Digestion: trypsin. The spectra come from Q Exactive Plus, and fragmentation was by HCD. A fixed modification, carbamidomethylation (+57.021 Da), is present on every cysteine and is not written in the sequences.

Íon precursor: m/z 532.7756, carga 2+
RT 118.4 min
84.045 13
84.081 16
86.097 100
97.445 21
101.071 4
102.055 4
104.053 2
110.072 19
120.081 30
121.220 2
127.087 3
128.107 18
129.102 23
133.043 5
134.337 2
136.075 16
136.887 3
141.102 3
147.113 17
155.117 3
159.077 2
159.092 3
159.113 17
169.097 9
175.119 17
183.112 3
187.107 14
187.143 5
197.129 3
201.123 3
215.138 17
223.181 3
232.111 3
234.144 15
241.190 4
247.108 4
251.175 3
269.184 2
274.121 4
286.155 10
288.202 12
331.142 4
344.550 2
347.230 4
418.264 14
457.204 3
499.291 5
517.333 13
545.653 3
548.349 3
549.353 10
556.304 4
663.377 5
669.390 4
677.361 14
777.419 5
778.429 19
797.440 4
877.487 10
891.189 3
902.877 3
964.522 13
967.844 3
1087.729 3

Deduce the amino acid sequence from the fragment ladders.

The precursor sits at m/z 532.7756 with charge 2+, so the neutral mass is 1063.537 Da.

y ladder, starting at 19.018 for water plus a proton, read from the C-terminus:
y1 147.113: +128.095 = K
y2 234.144: +87.031 = S
y3 347.230: +113.086 = L/I
y4 418.264: +71.034 = A
y5 517.333: +99.069 = V
y6 677.361: +160.028 = C(+57.02)
Gap between the last y ion and the whole peptide (MH+): 387.18 = a gap, not read here

Combined: [387.18 Da]CVALSK. These steps give only the mass of each gap. Leu and Ile weigh the same, so both are written L.

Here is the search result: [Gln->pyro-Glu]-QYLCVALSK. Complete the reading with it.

387.18 = [Gln->pyro-Glu]-QYL (calculated 387.179)
Total: 1063.537 Da calculated, 1063.537 Da from the precursor.

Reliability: almost certain, 99%
Peak labels: 147.113 y1, 234.144 y2, 347.230 y3, 418.264 y4, 517.333 y5, 677.361 y6, 129.102 y1-H2O, 201.123 y4-NH3^2+, 84.045 a1, 247.108 a2, 331.142 CVA internal, 84.081 imm. K-NH3, 86.097 imm. L/I, 101.071 imm. Q, 133.043 imm. C(cam), 136.075 imm. Y